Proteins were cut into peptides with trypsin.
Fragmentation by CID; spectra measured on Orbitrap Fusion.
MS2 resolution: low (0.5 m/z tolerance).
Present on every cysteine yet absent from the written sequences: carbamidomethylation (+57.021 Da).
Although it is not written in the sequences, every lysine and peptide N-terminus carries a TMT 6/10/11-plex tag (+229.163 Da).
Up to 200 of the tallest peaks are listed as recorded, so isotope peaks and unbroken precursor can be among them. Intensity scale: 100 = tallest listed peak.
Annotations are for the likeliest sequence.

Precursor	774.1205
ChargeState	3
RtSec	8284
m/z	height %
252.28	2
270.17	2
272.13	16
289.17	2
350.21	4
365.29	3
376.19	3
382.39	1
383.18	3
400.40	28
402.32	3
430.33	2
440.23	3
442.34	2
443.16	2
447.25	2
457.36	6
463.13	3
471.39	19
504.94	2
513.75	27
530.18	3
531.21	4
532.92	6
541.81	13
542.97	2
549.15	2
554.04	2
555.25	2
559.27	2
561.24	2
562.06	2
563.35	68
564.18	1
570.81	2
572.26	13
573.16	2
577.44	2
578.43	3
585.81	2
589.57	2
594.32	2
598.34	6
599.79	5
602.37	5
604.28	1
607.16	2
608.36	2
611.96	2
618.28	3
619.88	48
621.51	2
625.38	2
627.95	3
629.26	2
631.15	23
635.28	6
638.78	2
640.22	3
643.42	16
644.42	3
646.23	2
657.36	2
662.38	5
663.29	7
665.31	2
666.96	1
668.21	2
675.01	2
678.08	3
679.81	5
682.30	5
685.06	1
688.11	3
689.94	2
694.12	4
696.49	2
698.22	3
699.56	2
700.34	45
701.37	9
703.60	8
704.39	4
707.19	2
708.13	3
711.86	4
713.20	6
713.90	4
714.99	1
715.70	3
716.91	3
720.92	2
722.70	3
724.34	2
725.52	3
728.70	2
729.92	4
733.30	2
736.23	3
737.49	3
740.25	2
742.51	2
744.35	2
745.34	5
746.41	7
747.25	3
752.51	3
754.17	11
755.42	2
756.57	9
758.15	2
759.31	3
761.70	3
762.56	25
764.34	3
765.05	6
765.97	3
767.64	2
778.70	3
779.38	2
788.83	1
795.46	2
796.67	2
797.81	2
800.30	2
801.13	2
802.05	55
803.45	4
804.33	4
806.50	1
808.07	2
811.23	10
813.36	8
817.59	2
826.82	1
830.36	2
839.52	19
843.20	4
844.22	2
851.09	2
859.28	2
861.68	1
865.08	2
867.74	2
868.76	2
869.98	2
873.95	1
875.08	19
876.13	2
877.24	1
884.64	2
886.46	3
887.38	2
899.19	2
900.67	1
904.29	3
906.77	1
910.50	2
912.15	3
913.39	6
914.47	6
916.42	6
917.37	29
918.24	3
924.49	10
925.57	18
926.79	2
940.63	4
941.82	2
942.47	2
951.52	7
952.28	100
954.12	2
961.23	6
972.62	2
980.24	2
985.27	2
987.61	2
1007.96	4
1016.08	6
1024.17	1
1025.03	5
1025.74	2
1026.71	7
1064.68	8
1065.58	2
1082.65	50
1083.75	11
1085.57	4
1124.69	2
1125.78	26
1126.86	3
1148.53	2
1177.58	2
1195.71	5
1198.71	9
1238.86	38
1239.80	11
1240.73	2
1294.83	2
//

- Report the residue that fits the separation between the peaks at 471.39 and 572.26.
  Spacing 100.87 -> threonine (T), residue mass 101.05.

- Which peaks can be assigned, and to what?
  b18-H2O(2+) 952.28
b9(2+) 563.35
b14-H2O(2+) 802.05
y11 1082.65
b10(2+) 619.88
y7 700.34
b10 1238.86
y3 400.40
b9 1125.78
b16(2+) 875.08
y4 471.39
b15(2+) 839.52
b17(2+) 925.57
y6 643.42
y2 272.13
y5 572.26
y11(2+) 541.81
y11 M+1 1083.75
b10 M+1 1239.80
b14(2+) 811.23
y7 M+1 701.37
b5 703.60
y8 813.36
b20-H2O(2+) or y11-H2O 1064.68
b8 1026.71
y12 1195.71
b9 M+1 1126.86
y6 M+1 644.42
y5 M+1 573.16

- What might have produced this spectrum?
  TVESGPLLVLPATLGATAQPR (prob. 0.99)